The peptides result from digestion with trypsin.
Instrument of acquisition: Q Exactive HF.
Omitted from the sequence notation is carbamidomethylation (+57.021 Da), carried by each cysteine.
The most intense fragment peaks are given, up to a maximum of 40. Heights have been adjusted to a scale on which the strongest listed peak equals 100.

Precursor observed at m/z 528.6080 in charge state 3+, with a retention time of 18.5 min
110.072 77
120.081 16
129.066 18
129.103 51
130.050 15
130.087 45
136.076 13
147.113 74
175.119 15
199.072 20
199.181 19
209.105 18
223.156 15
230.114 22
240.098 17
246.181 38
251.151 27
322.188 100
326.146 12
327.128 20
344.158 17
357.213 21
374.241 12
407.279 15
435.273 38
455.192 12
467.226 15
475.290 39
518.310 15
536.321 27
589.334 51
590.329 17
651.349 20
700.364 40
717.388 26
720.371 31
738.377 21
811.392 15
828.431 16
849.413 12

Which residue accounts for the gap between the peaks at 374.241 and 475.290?
The distance between the peaks is 101.049, which fits the residue mass of threonine (T), 101.048.

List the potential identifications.
LAHLTN[Deamidated]SEQNTQVK
Match probability: 0.98

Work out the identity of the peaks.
[(147.113, "y1"), (246.181, "y2"), (374.241, "y3"), (475.290, "y4"), (589.334, "y5"), (717.388, "y6"), (322.188, "b3"), (435.273, "b4"), (536.321, "b5"), (651.349, "b6"), (738.377, "b7"), (129.103, "y1-H2O"), (130.087, "y1-NH3"), (357.213, "y3-NH3"), (700.364, "y6-NH3"), (828.431, "y7-H2O"), (518.310, "b5-H2O"), (720.371, "b7-H2O"), (849.413, "b8-H2O"), (407.279, "a4"), (209.105, "internal-AH"), (223.156, "internal-HL-CO"), (230.114, "internal-TQ"), (251.151, "internal-HL"), (326.146, "internal-QNT-H2O"), (344.158, "internal-QNT"), (467.226, "internal-HLTN[Deamidated]"), (110.072, "immonium H")]

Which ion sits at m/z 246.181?
The peak at m/z 246.181 is the ion y2, which here means the last 2 residues (VK), charge 1+.